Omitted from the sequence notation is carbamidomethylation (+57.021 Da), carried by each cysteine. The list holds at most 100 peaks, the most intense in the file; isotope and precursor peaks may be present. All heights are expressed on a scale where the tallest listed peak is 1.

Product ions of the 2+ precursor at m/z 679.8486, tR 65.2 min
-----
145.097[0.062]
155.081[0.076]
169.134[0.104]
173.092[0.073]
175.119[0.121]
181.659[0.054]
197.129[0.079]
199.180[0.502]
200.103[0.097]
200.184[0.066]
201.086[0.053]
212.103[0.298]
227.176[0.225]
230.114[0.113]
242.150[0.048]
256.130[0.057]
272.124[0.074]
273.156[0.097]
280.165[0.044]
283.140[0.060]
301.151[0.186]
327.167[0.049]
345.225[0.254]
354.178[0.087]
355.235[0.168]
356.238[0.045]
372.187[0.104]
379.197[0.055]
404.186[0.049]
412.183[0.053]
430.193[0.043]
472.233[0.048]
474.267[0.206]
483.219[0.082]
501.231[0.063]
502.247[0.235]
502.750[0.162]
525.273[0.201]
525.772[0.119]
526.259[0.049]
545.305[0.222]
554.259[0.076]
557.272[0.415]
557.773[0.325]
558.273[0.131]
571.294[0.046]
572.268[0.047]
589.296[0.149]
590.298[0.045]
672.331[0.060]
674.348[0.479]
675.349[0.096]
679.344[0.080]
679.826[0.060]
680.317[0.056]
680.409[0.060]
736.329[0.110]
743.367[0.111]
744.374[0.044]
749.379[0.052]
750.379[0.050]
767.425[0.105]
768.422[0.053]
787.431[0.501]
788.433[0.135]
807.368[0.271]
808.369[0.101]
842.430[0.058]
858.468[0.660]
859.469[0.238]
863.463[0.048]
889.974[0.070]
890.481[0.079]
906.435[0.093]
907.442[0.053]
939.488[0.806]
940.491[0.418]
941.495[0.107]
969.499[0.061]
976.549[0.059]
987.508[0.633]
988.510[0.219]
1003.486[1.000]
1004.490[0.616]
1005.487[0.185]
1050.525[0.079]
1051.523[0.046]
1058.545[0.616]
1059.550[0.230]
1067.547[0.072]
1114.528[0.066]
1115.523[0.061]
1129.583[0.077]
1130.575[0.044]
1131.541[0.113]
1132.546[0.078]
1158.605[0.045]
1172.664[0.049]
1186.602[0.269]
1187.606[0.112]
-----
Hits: {"ATGAAEAIEAEGLR": "almost certain, 99%"}
Molecular formula: C56H95N17O22 | Calculated mass: 1357.6838 Da | Error: -0.8 ppm | Explained intensity: 43% | Backbone bonds with an ion: 11 of 13 | Organism: Mycobacterium tuberculosis | Stretches of unproven order: A1-T2, G12-L13
Assignments:
858.47 y8+
987.51 y9+
1058.55 y10+
787.43 y7+
674.35 y6+
212.10 b3-H2O+
1186.60 y12+
345.23 y3+
859.47 y8+ 13C
1059.55 y10+ 13C
545.31 y5+
988.51 y9+ 13C
474.27 y4+
301.15 b4+
788.43 y7+ 13C
175.12 y1+
230.11 b3+
1187.61 y12+ 13C
372.19 b5+
200.10 GAA internal
273.16 a4+
675.35 y6+ 13C
354.18 b5-H2O+
483.22 b6-H2O+
1129.58 y11+
554.26 b7-H2O+
155.08 b2-H2O+
272.12 AAE internal
173.09 b2+
501.23 b6+
145.10 a2+
969.50 y9-H2O+
283.14 b4-H2O+
201.09 AE internal
572.27 b7+

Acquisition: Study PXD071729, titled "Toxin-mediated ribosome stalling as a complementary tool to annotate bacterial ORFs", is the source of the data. The sample was taken from Mycobacterium tuberculosis H37Rv. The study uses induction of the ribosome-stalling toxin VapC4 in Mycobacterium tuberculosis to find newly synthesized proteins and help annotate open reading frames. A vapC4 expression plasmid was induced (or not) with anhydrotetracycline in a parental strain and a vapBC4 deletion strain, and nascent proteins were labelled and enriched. Proteins were subjected to digestion with trypsin. What were the spectra measured on? Orbitrap Eclipse.